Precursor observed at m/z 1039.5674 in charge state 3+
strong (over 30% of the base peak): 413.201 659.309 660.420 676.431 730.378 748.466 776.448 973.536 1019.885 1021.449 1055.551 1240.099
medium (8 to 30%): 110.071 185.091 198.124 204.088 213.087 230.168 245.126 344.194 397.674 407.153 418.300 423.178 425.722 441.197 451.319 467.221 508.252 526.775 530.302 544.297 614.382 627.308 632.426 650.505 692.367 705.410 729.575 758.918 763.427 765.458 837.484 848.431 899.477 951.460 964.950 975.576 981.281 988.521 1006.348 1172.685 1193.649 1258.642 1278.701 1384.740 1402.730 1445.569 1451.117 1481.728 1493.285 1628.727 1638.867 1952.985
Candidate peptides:
1) [TMTpro]-AEVTAPDVEVSLPSVEVDVEAPGAK[TMTpro] (prob. 90%)
Modified residues: a TMTpro tag on the N-terminus and a TMTpro tag on K25
Theoretical neutral mass: 3115.6786 Da
From protein: Protein AHNAK2 (AHNAK2, Q8IVF2)
Neutral mass: 3115.680 Da
Residues the ladder does not order: A1-T4, P6-D7, V8-S11, L12-D18, V19-A21, P22-A24
Labelled peaks:
  451.319 y1 +K[TMTpro]
  676.431 y4 +PGA
  975.576 y7 +VEA
  705.410 b4
  776.448 b5 +A
  988.521 b7 +PD
  1402.730 b11
  1384.740 b11-H2O
  413.201 internal-PSVE
  441.197 internal-PDVE

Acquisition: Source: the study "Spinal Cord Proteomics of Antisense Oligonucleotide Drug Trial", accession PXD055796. The sample was prepared from Homo sapiens. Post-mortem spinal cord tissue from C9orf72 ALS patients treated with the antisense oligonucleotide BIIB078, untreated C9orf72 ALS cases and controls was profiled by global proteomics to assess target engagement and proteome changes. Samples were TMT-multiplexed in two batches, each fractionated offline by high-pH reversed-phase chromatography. The sample: run type: fraction series; material: spinal cord tissue; extract: high-pH reversed-phase peptide fraction; fraction: 62. Enzyme: trypsin. Instrument: Orbitrap Astral; fragmentation: HCD.